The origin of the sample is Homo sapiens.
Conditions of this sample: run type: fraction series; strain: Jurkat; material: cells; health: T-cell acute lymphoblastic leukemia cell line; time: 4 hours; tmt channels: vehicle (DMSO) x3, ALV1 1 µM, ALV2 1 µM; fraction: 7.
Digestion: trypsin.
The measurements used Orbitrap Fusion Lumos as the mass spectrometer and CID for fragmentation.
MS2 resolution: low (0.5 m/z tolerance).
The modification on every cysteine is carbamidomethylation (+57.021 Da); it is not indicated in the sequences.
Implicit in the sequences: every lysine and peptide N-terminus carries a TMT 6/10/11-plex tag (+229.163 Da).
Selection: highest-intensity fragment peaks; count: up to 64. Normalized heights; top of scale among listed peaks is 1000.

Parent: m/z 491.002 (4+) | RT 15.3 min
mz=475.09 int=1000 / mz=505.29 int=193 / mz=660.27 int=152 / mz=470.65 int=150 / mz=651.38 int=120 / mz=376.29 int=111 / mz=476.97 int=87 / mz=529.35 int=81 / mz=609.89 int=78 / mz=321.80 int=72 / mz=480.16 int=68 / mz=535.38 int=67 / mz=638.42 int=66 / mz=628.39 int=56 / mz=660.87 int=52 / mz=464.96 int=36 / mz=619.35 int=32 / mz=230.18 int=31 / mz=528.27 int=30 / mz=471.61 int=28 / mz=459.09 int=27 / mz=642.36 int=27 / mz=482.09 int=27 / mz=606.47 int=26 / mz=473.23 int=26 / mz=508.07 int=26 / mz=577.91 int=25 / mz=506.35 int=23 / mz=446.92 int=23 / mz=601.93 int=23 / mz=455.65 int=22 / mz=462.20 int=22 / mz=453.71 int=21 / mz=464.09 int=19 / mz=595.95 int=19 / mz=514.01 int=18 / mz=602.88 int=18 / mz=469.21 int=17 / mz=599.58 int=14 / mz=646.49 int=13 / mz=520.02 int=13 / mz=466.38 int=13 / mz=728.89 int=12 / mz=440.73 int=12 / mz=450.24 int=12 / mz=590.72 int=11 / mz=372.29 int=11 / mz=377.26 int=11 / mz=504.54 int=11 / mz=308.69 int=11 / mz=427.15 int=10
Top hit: RTEM(+15.99)EYYTHEK
Estimated probability: 99%
Molecular formula: C80[13C]8H135N19[15N]2O27S | Theoretical neutral mass: 1959.9766 Da | Matched intensity: 30% | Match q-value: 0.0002 | Protein: Ligand-dependent nuclear receptor-interacting factor 1 (LRIF1, Q5T3J3) | Order not shown by the fragments: R1-E5
Explained peaks: 376.29 y1+; 505.29 y2+; 642.36 y3+; 453.71 y5++; 535.38 y6++; 446.92 b5++; 528.27 b6++; 609.89 b7++; 660.27 b8++; 529.35 b10+++; 651.38 b8-H2O++; 377.26 y1+ M+1; 506.35 y2+ M+1